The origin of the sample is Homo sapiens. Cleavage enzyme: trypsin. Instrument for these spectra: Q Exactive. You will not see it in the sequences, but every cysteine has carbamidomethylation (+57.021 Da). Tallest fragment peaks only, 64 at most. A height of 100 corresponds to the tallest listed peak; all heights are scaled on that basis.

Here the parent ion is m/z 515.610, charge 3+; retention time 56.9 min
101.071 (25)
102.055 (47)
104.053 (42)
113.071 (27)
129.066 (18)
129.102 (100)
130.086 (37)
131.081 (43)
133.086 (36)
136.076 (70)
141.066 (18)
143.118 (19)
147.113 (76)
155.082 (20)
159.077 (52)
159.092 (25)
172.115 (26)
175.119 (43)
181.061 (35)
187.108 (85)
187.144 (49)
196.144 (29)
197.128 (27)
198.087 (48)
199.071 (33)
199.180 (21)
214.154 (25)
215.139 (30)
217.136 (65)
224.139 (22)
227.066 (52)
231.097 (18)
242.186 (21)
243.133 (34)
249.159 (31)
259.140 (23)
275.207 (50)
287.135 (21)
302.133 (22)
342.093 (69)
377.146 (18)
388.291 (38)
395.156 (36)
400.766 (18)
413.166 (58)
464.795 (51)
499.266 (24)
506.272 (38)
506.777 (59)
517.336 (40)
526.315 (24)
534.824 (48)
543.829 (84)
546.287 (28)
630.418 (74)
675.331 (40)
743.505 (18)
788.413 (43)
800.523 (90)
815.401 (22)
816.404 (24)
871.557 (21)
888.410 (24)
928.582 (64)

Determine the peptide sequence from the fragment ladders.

Neutral precursor mass: 1543.808 Da, from m/z 515.610 at charge 3+.

y fragments, read from the C-terminus, starting with one water and one proton (19.018):
y1 147.113: +128.095 = K
y2 275.207: +128.094 = K
y3 388.291: +113.084 = L/I
y4 517.336: +129.045 = E
y5 630.418: +113.082 = L/I
y6 743.505: +113.087 = L/I
y7 800.523: +57.018 = G
y8 871.557: +71.034 = A
y9 928.582: +57.025 = G
Delta mass, final y ion to intact peptide (MH+): 616.23 = a gap of unknown composition

Combined: [616.23 Da]GAGLLELKK. These steps give only the mass of each gap. L = Leu or Ile.

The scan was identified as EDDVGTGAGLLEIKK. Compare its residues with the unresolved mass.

Gap 616.23 -> EDDVGT (616.234)
Peptide mass: 1543.809 Da (calculated).

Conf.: 0.99
Fragment assignments:
* 102.055 = a1
* 129.102 = y1-H2O
* 130.086 = y1-NH3
* 147.113 = y1
* 227.066 = b2-H2O
* 275.207 = y2
* 287.135 = internal GTGA
* 342.093 = b3-H2O
* 388.291 = y3
* 400.766 = y7^2+
* 464.795 = y9^2+
* 517.336 = y4
* 534.824 = y11-H2O^2+
* 543.829 = y11^2+
* 630.418 = y5
* 743.505 = y6
* 800.523 = y7
* 871.557 = y8
* 928.582 = y9